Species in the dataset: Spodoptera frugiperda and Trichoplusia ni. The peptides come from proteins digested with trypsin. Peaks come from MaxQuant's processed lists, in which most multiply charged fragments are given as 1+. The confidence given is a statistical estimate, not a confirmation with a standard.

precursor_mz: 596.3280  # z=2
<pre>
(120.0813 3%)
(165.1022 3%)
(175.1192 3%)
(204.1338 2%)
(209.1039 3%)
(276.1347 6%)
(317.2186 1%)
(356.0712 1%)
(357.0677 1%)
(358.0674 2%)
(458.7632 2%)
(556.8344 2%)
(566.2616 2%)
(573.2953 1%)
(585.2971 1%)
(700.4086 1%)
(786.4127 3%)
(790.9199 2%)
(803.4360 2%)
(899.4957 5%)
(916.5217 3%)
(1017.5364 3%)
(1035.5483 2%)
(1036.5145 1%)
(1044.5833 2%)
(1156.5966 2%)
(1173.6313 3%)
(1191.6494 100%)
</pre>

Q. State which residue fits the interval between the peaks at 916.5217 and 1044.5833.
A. Gap: 128.0616 | Match: glutamine (Q) | Residue mass: 128.0586

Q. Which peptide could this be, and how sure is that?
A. FQITEEIRR (firm, 99%)

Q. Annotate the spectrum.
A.
* 1191.65 = precursor
* 276.13 = b2
* 899.50 = y7-NH3
* 175.12 = y1
* 916.52 = y7
* 786.41 = y6-NH3
* 120.08 = F immonium
* 1017.54 = b8
* 803.44 = y6
* 1044.58 = y8
* 458.76 = y7++

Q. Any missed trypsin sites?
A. Yes, 1: after R8.

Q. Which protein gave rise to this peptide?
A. Metallo-beta-lactamase domain-containing protein 1 (LOC113507851, A0A7E5X2G4, Trichoplusia ni), residues 192 to 200.

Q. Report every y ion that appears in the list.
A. y1, y6, y7 and y8.